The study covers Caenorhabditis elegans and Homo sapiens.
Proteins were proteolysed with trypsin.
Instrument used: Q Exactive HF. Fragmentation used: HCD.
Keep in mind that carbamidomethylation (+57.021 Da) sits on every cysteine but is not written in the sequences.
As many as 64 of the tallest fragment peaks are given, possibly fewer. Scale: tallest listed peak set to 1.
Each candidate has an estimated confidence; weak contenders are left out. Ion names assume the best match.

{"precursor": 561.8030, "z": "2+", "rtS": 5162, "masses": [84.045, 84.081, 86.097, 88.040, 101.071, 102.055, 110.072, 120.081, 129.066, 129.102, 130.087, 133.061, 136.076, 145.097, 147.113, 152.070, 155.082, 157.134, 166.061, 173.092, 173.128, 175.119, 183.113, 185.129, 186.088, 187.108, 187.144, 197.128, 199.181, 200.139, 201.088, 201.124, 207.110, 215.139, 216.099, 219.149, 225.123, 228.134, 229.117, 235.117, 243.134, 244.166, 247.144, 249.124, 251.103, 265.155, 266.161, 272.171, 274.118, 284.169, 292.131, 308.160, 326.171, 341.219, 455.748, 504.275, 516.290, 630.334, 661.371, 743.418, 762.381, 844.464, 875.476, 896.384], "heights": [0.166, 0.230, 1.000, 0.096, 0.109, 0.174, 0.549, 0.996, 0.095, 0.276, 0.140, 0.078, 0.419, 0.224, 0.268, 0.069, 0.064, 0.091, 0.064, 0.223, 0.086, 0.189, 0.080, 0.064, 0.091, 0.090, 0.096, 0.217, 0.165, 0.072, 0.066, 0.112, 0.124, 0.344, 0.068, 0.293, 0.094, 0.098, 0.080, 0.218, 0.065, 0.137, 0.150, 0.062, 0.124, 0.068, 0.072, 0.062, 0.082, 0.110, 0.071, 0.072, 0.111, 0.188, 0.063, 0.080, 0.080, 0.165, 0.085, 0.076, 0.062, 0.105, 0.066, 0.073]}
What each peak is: 147.113 -> y1, 661.371 -> y6, 292.131 -> b3, 129.102 -> y1-H2O, 130.087 -> y1-NH3, 743.418 -> y7-NH3, 274.118 -> b3-H2O, 207.110 -> a2, 84.081 -> imm K-NH3, 120.081 -> imm F
Peptide call: FSGAVVAMNVK
Match probability: 90%
Other candidates: none found
Modifications: none | Monoisotopic mass: 1121.5903 Da | Intensity explained: 23% | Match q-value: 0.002 | Taxon: Caenorhabditis elegans | Precursor neutral mass: 1121.591 Da | Residues whose order the peaks leave open: F1-G3, A4-V5, V6-V10